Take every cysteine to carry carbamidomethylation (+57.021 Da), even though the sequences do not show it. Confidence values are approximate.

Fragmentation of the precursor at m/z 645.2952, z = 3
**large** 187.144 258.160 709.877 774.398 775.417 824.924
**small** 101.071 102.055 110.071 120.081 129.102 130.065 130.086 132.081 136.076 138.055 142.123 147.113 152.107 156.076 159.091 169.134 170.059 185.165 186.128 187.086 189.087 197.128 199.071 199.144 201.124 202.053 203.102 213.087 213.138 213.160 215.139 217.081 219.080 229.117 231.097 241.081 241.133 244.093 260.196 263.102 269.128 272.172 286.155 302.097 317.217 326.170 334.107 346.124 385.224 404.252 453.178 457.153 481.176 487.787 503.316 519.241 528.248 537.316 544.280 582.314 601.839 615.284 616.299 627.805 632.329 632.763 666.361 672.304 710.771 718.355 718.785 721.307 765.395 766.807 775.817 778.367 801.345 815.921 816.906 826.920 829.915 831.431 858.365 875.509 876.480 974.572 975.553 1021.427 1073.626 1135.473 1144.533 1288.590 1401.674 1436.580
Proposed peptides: {"WVVIGDENYGEGSSREH": "99%"}
Molecular formula: C83H120N24O30
Theoretical neutral mass: 1932.8602 Da
Protein: Aconitate hydratase, mitochondrial (ACO2, Q99798)
Species: Homo sapiens
Residues whose order the peaks leave open: W1-V2, G5-D6, S14-E16
Peak labels: y1 at 156.076 | y4 at 528.248 | y5 at 615.284 | y6 at 672.304 | y7 at 801.345 | y8 at 858.365 | y9 at 1021.427 | y10 at 1135.473 | y11^2 at 632.763 | y13 at 1436.580 | y13^2 at 718.785 | b2 at 286.155 | b3 at 385.224 | y14-17^2 at 766.807 | b5-18 at 537.316 | a2 at 258.160 | internal GEG at 244.093 | internal GDE at 302.097 | E immonium at 102.055 | H immonium at 110.071 | Y immonium at 136.076 | W immonium at 159.091

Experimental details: The origin of the sample is Homo sapiens. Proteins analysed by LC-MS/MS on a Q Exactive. Recorded for this sample: method: Q Exactive, LC-MS/MS. The fragmentation method was HCD.